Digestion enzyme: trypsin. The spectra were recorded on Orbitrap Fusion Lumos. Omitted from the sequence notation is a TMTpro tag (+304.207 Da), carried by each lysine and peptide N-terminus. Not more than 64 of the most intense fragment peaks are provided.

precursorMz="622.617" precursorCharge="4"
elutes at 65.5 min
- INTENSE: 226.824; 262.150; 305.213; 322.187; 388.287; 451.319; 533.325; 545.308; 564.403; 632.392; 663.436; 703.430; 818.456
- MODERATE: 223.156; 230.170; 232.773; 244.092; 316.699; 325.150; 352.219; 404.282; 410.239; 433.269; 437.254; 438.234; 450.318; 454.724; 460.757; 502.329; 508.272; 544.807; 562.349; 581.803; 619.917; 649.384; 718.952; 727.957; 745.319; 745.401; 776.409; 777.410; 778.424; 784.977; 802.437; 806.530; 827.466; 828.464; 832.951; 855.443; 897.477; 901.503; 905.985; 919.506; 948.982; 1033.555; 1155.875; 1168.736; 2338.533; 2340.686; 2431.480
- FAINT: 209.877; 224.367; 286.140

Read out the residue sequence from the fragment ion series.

Charge 4+ and m/z 622.617 put the neutral mass of the precursor at 2486.439 Da.

The y ions, taken from the C-terminus, build up from water plus a proton (19.018):
y1 451.319: +432.301 = K(+304.21)
y2 564.403: +113.084 = L/I
y4 806.530: +242.127 = a gap that fits E + L/I (order open)
Remainder from the last y ion to MH+: 1680.92 = an unassigned stretch

Stepping through the b ions from the N-terminus, beginning from a proton (1.007):
b1 404.282: +403.275 = V with the terminal +304.21
b2 533.325: +129.043 = E
b3 632.392: +99.067 = V
b4 703.430: +71.038 = A
b5 818.456: +115.026 = D
b6 919.506: +101.050 = T
b7 1033.555: +114.049 = N

The complement of y 806.530 lies 648.37 from b 1033.555: an unassigned stretch

Partial sequence: VEVADTN{648.37}{242.127}LK. L is written for L/I.

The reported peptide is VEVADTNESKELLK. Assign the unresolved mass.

648.37 Da is ESK(tmtpro), whose residues add up to 648.377.
242.127 Da is EL, whose residues add up to 242.127.
Whole peptide: calculated 2486.441 Da, measured 2486.439.

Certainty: confident
Ion assignments: 564.403 [y2+]; 451.319 [y1+]; 632.392 [b3+]; 533.325 [b2+]; 818.456 [b5+]; 703.430 [b4+]; 663.436 [y6++]; 305.213 [intact tag]; 649.384 [int ESK]; 404.282 [b1+]; 806.530 [y4+]; 562.349 [int KE]; 619.917 [y5++]; 919.506 [b6+]; 832.951 [b10-NH3++]; 784.977 [y8++]; 897.477 [b11-NH3++]; 727.957 [y7++]; 778.424 [int ESKE]; 905.985 [b11++]; 244.092 [int NE]; 1033.555 [b7+]; 718.952 [y7-H2O++]; 286.140 [int VAD]